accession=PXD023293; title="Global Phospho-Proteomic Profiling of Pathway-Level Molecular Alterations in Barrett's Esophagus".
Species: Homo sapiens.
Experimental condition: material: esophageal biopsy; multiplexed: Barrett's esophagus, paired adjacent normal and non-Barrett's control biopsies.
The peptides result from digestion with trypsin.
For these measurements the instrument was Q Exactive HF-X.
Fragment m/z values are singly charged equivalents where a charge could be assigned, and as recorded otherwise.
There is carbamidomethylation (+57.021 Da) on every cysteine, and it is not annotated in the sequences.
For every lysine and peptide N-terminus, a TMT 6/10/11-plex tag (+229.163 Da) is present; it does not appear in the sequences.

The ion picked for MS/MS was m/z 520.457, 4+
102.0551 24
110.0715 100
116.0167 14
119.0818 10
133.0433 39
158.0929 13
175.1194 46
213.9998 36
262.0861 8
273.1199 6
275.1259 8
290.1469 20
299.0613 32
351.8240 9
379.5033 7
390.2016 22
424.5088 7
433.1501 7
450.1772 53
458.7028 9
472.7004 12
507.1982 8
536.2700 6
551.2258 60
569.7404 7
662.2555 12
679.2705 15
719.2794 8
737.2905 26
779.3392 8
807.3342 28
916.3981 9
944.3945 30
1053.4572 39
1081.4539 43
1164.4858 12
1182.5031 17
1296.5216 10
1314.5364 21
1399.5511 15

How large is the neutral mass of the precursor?
From (m/z − 1.00728) × 4 we get 2077.799 Da.

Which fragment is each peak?
175.1194 = y1 +R; 290.1469 = y2 +D; 450.1772 = y3 +C; 551.2258 = y4 +T; 737.2905 = y6 +GE; 390.2016 = b1 +C; 679.2705 = b3 +EC; 807.3342 = b4 +Q; 944.3945 = b5 +H; 472.7004 = b5^2; 1081.4539 = b6 +H; 1182.5031 = b7 +T; 1399.5511 = b9 +CG; 158.0929 = y1-17; 273.1199 = y2-17; 433.1501 = y3-17; 662.2555 = y5-18; 719.2794 = y6-18; 1164.4858 = b7-18; 779.3392 = a4; 916.3981 = a5; 1053.4572 = a6; 262.0861 = internal TC; 275.1259 = internal HH; 102.0551 = imm E; 110.0715 = imm H; 133.0433 = imm C(cam)

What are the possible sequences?
1. CECQHHTCGETCDR (confidence 0.99)